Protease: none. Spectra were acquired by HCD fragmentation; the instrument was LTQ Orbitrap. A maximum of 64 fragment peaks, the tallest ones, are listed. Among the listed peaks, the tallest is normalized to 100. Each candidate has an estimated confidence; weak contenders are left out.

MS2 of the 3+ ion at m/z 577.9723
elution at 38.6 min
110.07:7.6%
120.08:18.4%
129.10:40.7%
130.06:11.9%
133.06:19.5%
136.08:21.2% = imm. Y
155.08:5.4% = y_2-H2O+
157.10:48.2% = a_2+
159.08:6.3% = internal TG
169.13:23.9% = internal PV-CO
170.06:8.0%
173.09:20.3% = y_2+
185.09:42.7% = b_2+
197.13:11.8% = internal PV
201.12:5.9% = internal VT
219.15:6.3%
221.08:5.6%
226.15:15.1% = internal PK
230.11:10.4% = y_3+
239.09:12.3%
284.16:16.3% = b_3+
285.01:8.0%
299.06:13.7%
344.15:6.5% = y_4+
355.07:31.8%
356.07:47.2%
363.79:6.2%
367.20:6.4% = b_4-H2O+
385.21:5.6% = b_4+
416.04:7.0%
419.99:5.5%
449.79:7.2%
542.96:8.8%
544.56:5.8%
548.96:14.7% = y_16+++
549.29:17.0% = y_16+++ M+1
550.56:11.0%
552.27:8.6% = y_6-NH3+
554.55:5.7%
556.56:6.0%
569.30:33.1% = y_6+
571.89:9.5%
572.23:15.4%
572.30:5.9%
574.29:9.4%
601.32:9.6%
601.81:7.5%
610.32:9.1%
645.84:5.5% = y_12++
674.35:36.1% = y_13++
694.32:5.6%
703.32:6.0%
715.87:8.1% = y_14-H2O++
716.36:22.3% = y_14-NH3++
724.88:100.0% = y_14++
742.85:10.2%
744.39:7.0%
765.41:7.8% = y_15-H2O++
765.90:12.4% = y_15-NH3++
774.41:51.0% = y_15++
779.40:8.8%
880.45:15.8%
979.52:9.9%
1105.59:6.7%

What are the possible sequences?
  SPVTGYRVTTTPKNGPG - firm, 99%